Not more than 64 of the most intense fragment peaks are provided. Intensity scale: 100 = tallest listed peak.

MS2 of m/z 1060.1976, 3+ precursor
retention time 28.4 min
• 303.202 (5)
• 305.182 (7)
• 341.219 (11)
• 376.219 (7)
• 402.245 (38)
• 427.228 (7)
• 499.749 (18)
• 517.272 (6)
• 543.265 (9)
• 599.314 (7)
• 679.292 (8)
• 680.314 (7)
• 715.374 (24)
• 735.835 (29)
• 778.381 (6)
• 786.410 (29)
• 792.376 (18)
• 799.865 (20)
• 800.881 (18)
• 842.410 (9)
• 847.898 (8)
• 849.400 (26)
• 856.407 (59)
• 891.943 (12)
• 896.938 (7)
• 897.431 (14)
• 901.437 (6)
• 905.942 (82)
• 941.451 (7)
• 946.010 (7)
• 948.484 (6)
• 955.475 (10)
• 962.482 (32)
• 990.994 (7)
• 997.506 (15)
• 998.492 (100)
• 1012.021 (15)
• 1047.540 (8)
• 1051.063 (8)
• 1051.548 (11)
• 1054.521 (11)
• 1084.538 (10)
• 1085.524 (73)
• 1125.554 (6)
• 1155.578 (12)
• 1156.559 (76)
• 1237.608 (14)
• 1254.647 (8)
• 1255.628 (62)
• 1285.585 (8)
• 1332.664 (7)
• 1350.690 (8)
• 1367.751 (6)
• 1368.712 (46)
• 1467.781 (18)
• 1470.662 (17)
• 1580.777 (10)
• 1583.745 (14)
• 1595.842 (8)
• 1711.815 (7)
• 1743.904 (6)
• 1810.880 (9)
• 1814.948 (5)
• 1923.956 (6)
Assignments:
- 402.245: y4+
- 517.272: y5+ +N(deam)
- 715.374: y7+ +PT
- 786.410: y8+ +A
- 901.437: y9+ +D
- 998.492: y10+ +P
- 499.749: y10++
- 1085.524: y11+ +S
- 543.265: y11++
- 1156.559: y12+ +A
- 1255.628: y13+ +V
- 1368.712: y14+ +I
- 1467.781: y15+ +V
- 1595.842: y16+ +Q
- 1054.521: b10+
- 1125.554: b11+ +A
- 1285.585: b12+ +C(cam)
- 1470.662: b14+ +GQ
- 735.835: b14++
- 1583.745: b15+ +L
- 792.376: b15++
- 1711.815: b16+ +Q
- 856.407: b16++
- 1810.880: b17+ +V
- 905.942: b17++
- 1923.956: b18+ +I
- 962.482: b18++
- 1012.021: b19++ +V
- 1047.540: b20++ +A
- 1237.608: y13-H2O+
- 1350.690: y14-H2O+
- 847.898: b16-NH3++
- 896.938: b17-H2O++
- 897.431: b17-NH3++
- 341.219: LQV internal
- 427.228: GQLQ internal
Possible sequences:
* LPESGLRADDAC(cam)GQLQVIVASPDAPTN(deam)GLGR (confidence 98%)
Mods: carbamidomethylation on C12 and deamidation on N27
Share of listed intensity explained: 77%
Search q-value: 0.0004
Protein's organism: Myxococcus xanthus
Observed mass: 3177.571 Da

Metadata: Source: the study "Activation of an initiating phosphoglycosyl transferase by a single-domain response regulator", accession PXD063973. Material from Myxococcus xanthus DK 1622 was analysed. The sample: strain: DK1622 background; material: cells. Proteolysis was carried out with trypsin. Tandem mass spectra were obtained on Orbitrap Exploris 480 by means of HCD fragmentation.